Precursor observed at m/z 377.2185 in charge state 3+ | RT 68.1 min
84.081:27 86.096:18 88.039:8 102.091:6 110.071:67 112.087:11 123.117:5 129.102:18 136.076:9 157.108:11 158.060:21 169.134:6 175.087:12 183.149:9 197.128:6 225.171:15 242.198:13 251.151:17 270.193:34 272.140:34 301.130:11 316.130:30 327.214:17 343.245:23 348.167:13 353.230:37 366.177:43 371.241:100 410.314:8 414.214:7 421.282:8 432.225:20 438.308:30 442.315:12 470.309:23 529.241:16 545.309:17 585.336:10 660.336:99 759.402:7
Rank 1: RLTVDLHYL
ID confidence: almost certain
Mods: none; Chemical formula: C52H84N14O14; Precursor mass error: +4.0 ppm; Cleavages seen: 5 of 8; Source protein: HAUS augmin-like complex subunit 6 (HAUS6, Q7Z4H7); Residues: 329-337; Species: Homo sapiens; Order not fixed by the main ion series: R1-L2, H7-L9
Fragment matches:
immonium L/I: 86.096
immonium D: 88.039
immonium H: 110.071
immonium R-NH3: 112.087
immonium Y: 136.076
a2+: 242.198
LH internal: 251.151
b2+: 270.193
HY internal: 301.130
a3+: 343.245
b3-H2O+: 353.230
DLH internal: 366.177
b3+: 371.241
y3-H2O+: 414.214
y3+: 432.225
a4+: 442.315
b4+: 470.309
DLHY internal: 529.241
y4+: 545.309
b5+: 585.336
y5+: 660.336
y6+: 759.402

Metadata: Organism(s): Homo sapiens. Sample conditions: run type: fraction series; strain: SK-N-MC expressing HLA-A*02:01; material: cells; health: Ewing sarcoma; treatment: untreated; extract: HLA class I peptides (bb7.2 immunoprecipitation); fraction: 7. Data were acquired on peptides that had not been treated with a protease. Mass spectrometer used: Orbitrap Fusion.